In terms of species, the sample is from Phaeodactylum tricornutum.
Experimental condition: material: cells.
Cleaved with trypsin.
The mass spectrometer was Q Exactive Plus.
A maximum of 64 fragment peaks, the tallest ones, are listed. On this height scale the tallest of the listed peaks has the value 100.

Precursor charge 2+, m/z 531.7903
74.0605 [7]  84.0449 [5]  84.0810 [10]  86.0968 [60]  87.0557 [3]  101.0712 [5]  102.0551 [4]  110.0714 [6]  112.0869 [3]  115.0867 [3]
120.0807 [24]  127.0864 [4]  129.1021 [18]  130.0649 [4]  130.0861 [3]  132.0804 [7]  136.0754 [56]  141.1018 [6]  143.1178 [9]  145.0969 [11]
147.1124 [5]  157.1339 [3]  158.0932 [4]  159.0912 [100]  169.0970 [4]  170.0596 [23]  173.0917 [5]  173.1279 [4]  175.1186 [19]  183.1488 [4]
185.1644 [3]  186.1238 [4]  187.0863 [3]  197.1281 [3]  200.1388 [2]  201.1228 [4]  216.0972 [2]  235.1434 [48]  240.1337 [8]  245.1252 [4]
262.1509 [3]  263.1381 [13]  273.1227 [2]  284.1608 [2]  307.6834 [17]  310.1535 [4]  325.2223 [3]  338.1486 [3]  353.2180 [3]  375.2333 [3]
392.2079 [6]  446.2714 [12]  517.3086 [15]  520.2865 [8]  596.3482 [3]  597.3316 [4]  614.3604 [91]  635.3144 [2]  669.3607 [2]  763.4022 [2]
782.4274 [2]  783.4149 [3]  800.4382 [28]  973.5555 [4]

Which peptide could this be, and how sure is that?
YVWPAALSR
How sure: 99%
Could also be: -

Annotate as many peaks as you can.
[(86.0968, "immonium L/I"), (112.0869, "immonium R-NH3"), (136.0754, "immonium Y"), (141.1018, "int PA-CO"), (158.0932, "y1-NH3"), (159.0912, "immonium W"), (169.0970, "int PA"), (173.1279, "int LS-CO"), (175.1186, "y1"), (201.1228, "int LS"), (235.1434, "a2"), (240.1337, "int PAA"), (245.1252, "b2-H2O"), (262.1509, "y2"), (263.1381, "b2"), (307.6834, "y6++"), (353.2180, "int PAAL"), (375.2333, "y3"), (392.2079, "y7-NH3++"), (446.2714, "y4"), (517.3086, "y5"), (596.3482, "y6-H2O"), (597.3316, "y6-NH3"), (614.3604, "y6"), (782.4274, "y7-H2O"), (783.4149, "b7-H2O"), (800.4382, "y7")]

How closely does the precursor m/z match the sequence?
From the calculated m/z, 531.7902, an error of +0.2 ppm follows.

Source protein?
Importin subunit beta-1/Transportin-1-like TPR repeats domain-containing protein (PTTT1_LOCUS33921, A0A8J9SD51), residues 60 to 68.

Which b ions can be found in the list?
b2.